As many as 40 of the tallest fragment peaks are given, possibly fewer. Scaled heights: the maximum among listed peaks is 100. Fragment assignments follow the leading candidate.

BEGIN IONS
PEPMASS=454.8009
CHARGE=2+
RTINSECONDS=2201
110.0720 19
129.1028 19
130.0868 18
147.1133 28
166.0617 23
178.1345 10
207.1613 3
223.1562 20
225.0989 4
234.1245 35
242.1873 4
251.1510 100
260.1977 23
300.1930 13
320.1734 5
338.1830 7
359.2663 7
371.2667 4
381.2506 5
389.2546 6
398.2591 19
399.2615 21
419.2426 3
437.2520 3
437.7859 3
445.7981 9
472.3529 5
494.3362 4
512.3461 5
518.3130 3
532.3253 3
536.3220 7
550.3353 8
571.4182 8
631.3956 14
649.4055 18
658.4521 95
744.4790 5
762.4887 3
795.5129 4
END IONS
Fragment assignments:
  251.1510 b2
  658.4521 y6
  147.1133 y1
  260.1977 y2
  399.2615 internal SVLV
  223.1562 a2
  129.1028 y1-H2O
  398.2591 y7 2+
  110.0720 H immonium
  130.0868 y1-NH3
  649.4055 b6
  631.3956 b6-H2O
  300.1930 internal SVL
  445.7981 p-H2O 2+
  571.4182 y5
  550.3353 b5
  359.2663 y3
  338.1830 b3
  389.2546 y7-H2O 2+
  320.1734 b3-H2O
  472.3529 y4
  744.4790 b7-H2O
  795.5129 y7
  242.1873 y2-H2O
  225.0989 internal HS
  419.2426 b4-H2O
  762.4887 b7
  437.2520 b4
  532.3253 b5-H2O
Peptide: LHSVLVIK
Confidence: near certain
PTMs: none | Share of listed intensity explained: 83% | Backbone bonds with an ion: 7 of 7 | Organism: Homo sapiens | Observed mass: 907.587 Da | Order not fixed by the main ion series: none

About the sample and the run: Taxon: Homo sapiens. Fragmentation | HCD.